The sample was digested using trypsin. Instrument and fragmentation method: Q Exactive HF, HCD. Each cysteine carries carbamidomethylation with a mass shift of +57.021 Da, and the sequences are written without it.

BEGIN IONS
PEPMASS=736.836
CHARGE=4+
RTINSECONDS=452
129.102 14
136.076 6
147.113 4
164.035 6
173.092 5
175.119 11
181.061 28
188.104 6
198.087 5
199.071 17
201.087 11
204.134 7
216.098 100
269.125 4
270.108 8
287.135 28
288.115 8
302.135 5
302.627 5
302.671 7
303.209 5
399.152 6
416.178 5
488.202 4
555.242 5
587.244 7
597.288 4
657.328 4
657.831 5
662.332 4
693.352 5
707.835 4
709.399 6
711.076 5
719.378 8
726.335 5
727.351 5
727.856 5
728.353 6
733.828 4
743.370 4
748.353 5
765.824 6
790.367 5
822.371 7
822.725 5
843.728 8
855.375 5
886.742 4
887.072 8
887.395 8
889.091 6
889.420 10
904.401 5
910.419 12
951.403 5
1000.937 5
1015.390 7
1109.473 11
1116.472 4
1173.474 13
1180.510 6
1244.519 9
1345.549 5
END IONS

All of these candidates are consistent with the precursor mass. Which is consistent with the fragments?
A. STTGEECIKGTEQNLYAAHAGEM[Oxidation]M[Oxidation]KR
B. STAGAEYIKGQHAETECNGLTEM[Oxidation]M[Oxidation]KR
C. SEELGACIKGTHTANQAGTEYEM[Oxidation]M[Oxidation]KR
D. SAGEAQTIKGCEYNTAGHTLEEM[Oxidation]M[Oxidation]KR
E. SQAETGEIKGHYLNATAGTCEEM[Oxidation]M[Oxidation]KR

E: SQAETGEIKGHYLNATAGTCEEM[Oxidation]M[Oxidation]KR. Ion types: b and y; matched: 5 for A, 5 for B, 5 for C, 9 for D and 19 for E.

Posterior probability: 99%
Fragment annotation: 216.098: b2, 287.135: b3, 199.071: b2-NH3, 1173.474: y9, 910.419: y24 3+, 201.087: int(AE), 175.119: y1, 1109.473: y9-CH4SO, 1244.519: y10, 843.728: y22 3+, 887.072: y23 3+ M+1, 270.108: b3-NH3, 822.371: y14 2+, 1015.390: y7, 587.244: y9 2+, 765.824: y13 2+, 136.076: Y immonium, 188.104: a2, 399.152: b4-NH3, 1180.510: y10-CH4SO, 855.375: y6, 198.087: b2-H2O, 726.335: y5, 1345.549: y11, 416.178: b4, 790.367: y14-CH4SO 2+, 173.092: int(AT), 302.135: int(AET), 303.209: y2, 951.403: y7-CH4SO, 555.242: y9-CH4SO 2+, 1000.937: y17 2+, 662.332: y5-CH4SO, 597.288: y4, 733.828: y13-CH4SO 2+, 886.742: y23 3+, 269.125: b3-H2O